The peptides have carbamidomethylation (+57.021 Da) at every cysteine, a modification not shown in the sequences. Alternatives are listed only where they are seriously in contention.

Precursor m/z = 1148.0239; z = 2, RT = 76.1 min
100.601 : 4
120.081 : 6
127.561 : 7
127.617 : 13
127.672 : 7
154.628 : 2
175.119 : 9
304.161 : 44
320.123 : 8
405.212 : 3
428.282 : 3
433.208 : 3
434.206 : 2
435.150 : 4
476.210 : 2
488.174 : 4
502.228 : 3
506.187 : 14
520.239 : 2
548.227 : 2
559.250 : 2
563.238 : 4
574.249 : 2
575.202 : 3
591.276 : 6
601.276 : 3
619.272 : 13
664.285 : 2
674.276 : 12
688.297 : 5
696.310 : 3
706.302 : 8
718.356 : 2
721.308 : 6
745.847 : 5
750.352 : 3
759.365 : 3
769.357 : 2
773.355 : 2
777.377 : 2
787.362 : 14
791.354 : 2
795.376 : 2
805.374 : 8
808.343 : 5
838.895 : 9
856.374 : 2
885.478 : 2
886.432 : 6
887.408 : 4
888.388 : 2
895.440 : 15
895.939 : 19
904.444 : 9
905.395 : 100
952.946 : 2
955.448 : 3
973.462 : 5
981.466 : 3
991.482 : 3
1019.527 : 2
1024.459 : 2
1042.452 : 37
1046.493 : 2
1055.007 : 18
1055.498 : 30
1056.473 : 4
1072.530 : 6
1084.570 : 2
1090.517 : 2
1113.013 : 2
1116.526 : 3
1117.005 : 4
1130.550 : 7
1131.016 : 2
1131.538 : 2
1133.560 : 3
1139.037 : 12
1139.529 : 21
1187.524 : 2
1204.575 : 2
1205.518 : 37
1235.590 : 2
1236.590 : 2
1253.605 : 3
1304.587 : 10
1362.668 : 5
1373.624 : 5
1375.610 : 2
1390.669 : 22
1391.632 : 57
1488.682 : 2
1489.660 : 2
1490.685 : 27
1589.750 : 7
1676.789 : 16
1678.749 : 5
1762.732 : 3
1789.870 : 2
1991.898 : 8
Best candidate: ADFGDISVVSVYHPSGTSGDER (medium); ADFGDLSVVSVYHPSGTSGDER (very low)
The sequence fits with Ile and with Leu.
Measured neutral mass: 2294.033 Da
Ions assigned, taking the likeliest candidate:
175.119,y1
304.161,y2
476.210,y4
563.238,y5
664.285,y6
721.308,y7
808.343,y8
905.395,y9
1042.452,y10
1205.518,y11
1304.587,y12
1391.632,y13
696.310,y13^2
1490.685,y14
745.847,y14^2
1589.750,y15
795.376,y15^2
1676.789,y16
838.895,y16^2
1789.870,y17
895.440,y17^2
952.946,y18^2
981.466,y19^2
1055.007,y20^2
506.187,b5
619.272,b6
706.302,b7
805.374,b8
904.444,b9
991.482,b10
1253.605,b12
1390.669,b13
1991.898,b20
1373.624,y13-18
1046.493,y20-17^2
488.174,b5-18
688.297,b7-18
787.362,b8-18
886.432,b9-18
973.462,b10-18
1072.530,b11-18
1235.590,b12-18
591.276,a6
777.377,a8
1362.668,a13
1139.037,precursor-18^2
1139.529,precursor-17^2
320.123,int. DFG
433.208,int. FGDI
435.150,int. DFGD
120.081,immonium F
895.939,y17^2 13C
1236.590,b12-18 13C

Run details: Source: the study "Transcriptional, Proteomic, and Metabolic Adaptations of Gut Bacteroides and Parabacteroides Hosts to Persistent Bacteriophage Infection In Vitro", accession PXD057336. Digestion enzyme: trypsin. Mass spectrometer: Orbitrap Exploris 480. Fragmentation method: HCD.